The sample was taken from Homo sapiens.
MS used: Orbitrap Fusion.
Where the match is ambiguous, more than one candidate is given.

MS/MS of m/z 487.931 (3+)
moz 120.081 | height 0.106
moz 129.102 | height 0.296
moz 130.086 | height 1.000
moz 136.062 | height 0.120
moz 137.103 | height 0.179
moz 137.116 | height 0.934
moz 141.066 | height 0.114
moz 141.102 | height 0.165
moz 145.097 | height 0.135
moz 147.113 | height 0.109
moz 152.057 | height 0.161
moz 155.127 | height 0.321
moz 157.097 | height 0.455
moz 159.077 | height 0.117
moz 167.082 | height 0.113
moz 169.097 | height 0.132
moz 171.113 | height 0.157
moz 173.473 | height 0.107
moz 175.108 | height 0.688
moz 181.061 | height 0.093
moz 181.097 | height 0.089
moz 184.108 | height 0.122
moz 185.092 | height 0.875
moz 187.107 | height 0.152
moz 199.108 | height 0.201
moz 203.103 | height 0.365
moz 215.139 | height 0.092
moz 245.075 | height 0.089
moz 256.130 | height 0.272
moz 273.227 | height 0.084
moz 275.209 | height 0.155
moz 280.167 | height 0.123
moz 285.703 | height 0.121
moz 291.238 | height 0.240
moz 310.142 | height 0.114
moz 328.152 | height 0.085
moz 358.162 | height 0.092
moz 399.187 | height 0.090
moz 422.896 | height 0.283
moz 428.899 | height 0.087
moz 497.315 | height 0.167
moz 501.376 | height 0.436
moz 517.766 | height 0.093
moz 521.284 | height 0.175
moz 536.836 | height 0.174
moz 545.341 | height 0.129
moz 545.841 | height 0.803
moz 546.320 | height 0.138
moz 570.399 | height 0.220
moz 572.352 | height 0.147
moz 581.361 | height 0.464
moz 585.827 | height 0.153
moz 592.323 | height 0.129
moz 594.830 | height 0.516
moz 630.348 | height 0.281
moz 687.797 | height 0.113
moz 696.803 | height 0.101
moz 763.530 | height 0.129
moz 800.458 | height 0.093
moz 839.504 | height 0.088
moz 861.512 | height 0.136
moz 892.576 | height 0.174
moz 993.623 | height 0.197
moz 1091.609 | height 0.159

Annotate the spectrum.
  137.116 y1-H2O
  185.092 b2-H2O
  545.841 y10-H3PO4++
  175.108 a2
  594.830 y10++
  581.361 y11-H3PO4++
  501.376 y4
  203.103 b2
  155.127 y1
  630.348 y11++
  256.130 b3-H2O
  291.238 y2
  570.399 y5-H3PO4
  199.108 int PT
  993.623 y9-H3PO4
  521.284 int PTEGK[Label:13C(6)15N(2)]
  892.576 y8-H3PO4
  497.315 y9-H3PO4++
  141.102 int AP-CO
  1091.609 y9
  171.113 int PT-CO
  585.827 y10-H2O++
  546.320 y9++
  861.512 y7
  169.097 int AP
  763.530 y7-H3PO4
  285.703 y5-H3PO4++
  310.142 int PTE-H2O
  399.187 int APTE
  181.097 int PT-H2O
  328.152 int PTE
  273.227 y2-H2O

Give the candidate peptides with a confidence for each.
1) TTAPTEGK[Label:13C(6)15N(2)]S[Phospho]PLK[Label:13C(6)15N(2)]K[Label:13C(6)15N(2)], high

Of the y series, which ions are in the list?
y1, y2, y4, y7, y9, y10 and y11.

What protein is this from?
RNA-binding protein 15 (RBM15, Q96T37), residues 733 to 745.

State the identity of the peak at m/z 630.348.
The signal at m/z 630.348 is annotated y11++: the last 11 residues (APTEGKSPLKK), charge 2+.